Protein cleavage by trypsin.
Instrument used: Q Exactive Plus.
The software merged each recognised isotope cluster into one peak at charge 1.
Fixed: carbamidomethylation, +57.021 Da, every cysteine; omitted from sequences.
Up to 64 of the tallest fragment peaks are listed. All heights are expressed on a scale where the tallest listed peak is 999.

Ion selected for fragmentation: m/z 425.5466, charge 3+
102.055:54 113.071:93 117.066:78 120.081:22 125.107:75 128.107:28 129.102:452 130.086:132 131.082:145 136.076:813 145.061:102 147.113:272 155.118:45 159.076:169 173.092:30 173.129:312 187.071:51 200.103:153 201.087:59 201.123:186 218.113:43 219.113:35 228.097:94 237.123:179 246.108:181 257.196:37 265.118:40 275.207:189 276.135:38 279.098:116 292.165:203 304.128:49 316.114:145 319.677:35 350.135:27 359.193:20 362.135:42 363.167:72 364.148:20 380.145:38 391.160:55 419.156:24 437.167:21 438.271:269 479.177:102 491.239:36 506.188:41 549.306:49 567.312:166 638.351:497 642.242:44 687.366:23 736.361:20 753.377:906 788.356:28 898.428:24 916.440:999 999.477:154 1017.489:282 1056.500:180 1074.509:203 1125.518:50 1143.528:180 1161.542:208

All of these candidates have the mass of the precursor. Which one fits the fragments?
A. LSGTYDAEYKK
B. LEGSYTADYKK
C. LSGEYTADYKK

A - LSGTYDAEYKK.

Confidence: 99%
Peak labels: 102.055 imm E, 117.066 int SG-CO, 129.102 y1-H2O, 130.086 y1-NH3, 131.082 int GT-CO, 136.076 imm Y, 145.061 int SG, 147.113 y1, 159.076 int GT, 173.092 int AE-CO, 173.129 a2, 187.071 int DA, 201.087 int AE, 201.123 b2, 228.097 int SGT-H2O, 237.123 int TY-CO, 246.108 int SGT, 257.196 y2-H2O, 265.118 int TY, 275.207 y2, 279.098 int YD, 292.165 int YK, 316.114 int DAE, 319.677 y5++, 350.135 int YDA, 359.193 b4, 362.135 int TYD-H2O, 364.148 int AEY, 380.145 int TYD, 437.167 int GTYD, 438.271 y3, 479.177 int YDAE, 549.306 y4-H2O, 567.312 y4, 638.351 y5, 753.377 y6, 898.428 y7-H2O, 916.440 y7, 999.477 y8-H2O, 1017.489 y8, 1056.500 y9-H2O, 1074.509 y9, 1143.528 y10-H2O, 1161.542 y10